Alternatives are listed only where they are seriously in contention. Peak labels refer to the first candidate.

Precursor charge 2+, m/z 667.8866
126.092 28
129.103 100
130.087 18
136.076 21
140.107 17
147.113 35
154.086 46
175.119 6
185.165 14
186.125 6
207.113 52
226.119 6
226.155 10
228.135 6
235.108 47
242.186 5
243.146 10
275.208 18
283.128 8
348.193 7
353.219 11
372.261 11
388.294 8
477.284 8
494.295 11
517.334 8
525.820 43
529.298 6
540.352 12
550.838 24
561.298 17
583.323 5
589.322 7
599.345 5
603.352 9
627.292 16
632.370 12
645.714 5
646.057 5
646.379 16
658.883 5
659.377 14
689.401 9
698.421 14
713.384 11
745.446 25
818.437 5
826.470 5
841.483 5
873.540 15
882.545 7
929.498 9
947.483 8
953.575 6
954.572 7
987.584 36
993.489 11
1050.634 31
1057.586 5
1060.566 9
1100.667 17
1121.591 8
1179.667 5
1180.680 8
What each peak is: y1 +K 147.11 | y2 +K 275.21 | y3 +L 388.29 | y4 +E 517.33 | y5 +E 646.38 | y6 +V 745.45 | y7 +K 873.54 | y8 +N 987.58 | y8++ 494.30 | y9 +I 1100.67 | y9++ 550.84 | y10++ +Y 632.37 | b2 +AY 235.11 | b3 +I 348.19 | b6 +NKV 689.40 | b7 +E 818.44 | b8 +E 947.48 | b9 +L 1060.57 | y1-H2O 129.10 | y1-NH3 130.09 | a2 207.11 | precursor-H2O++ 658.88 | precursor-NH3++ 659.38 | internal-IN 228.14 | internal-LK 242.19 | internal-NK 243.15 | immonium Y 136.08
Possible peptides:
  AYINKVEELKK [0.99]
Molecular formula: C61H103N15O18
Precursor mass error: -1.4 ppm
Matched intensity: 55%
Species: Homo sapiens
Residues whose order the peaks leave open: none

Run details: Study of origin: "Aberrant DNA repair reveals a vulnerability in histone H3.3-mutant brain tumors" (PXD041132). Biological source: Homo sapiens. Experimental condition: strain: U2OS; material: cells (histone gel bands from total extract). Peptides were produced with trypsin as the protease. MS/MS on Q Exactive HF, fragmentation by HCD.